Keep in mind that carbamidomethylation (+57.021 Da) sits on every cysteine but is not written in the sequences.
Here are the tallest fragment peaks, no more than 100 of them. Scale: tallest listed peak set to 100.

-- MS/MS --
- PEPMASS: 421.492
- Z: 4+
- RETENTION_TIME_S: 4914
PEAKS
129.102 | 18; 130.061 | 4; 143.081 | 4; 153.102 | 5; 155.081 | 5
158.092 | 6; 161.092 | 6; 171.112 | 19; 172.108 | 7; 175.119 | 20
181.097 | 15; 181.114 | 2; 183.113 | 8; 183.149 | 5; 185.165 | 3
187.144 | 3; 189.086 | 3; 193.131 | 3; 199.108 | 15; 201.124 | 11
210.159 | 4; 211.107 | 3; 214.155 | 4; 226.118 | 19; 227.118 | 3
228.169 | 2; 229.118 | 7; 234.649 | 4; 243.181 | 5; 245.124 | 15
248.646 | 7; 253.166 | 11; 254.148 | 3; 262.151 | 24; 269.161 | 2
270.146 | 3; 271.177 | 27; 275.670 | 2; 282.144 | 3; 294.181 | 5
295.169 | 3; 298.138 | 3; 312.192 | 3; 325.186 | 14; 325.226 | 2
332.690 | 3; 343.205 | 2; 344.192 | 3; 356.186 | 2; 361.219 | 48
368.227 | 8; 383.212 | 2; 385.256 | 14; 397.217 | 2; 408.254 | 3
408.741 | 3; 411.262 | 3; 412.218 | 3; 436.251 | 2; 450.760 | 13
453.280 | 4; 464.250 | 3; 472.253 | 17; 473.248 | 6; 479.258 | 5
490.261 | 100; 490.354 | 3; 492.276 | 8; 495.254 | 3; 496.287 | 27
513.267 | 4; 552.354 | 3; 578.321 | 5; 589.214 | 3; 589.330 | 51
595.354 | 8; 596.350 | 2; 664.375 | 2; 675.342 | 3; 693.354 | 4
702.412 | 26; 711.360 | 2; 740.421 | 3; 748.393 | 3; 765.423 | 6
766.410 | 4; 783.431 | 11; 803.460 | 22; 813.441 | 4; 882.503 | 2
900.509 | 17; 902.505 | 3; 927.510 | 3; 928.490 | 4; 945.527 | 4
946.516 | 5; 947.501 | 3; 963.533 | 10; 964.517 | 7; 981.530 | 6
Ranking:
- (carb)-KVPQVSTPTLVEVSR (strong, 90%)
Modifications: carbamylation on the N-terminus
Chemical formula: C73H127N21O24
Monoisotopic mass: 1681.9363 Da
Explained intensity: 78%
Bond coverage: 13 of 14
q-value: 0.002
Annotation: y1-NH3 at 158.092; internal-ST-CO at 161.092; internal-TP-CO at 171.112; b1 at 172.108; y1 at 175.119; internal-TP-H2O at 181.097; y3++ at 181.114; internal-ST at 189.086; internal-TP at 199.108; internal-VE-CO at 201.124; internal-VE-H2O at 211.107; internal-PQ at 226.118; internal-VE at 229.118; a2 at 243.181; y2-NH3 at 245.124; b4++ at 248.646; b2-H2O at 253.166; b2-NH3 at 254.148; y2 at 262.151; b2 at 271.177; internal-PTL-H2O at 294.181; y5++ at 295.169; internal-PTL at 312.192; internal-VPQ at 325.186; b6-H2O++ at 332.690; y3-H2O at 343.205; y3-NH3 at 344.192; y3 at 361.219; b3 at 368.227; b7-H2O++ at 383.212; internal-PTLV at 411.262; internal-PQVS at 412.218; y8++ at 450.760; y4-H2O at 472.253; b4-NH3 at 479.258; y4 at 490.261; y9-H2O++ at 492.276; b4 at 496.287; internal-PQVST at 513.267; y5 at 589.330; b5 at 595.354; b6-H2O at 664.375; y6 at 702.412; b7-H2O at 765.423; b7-NH3 at 766.410; b7 at 783.431; y7 at 803.460; y8-H2O at 882.503; y8 at 900.509; b9-H2O at 963.533; b9-NH3 at 964.517; b9 at 981.530

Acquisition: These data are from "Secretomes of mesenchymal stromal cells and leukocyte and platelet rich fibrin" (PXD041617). Derived from Homo sapiens. Recorded for this sample: material: L-PRF conditioned medium; extract: conditioned medium, 3 kDa ultrafiltration. Protease: trypsin. MS instrument: LTQ Orbitrap Elite | fragmentation: HCD.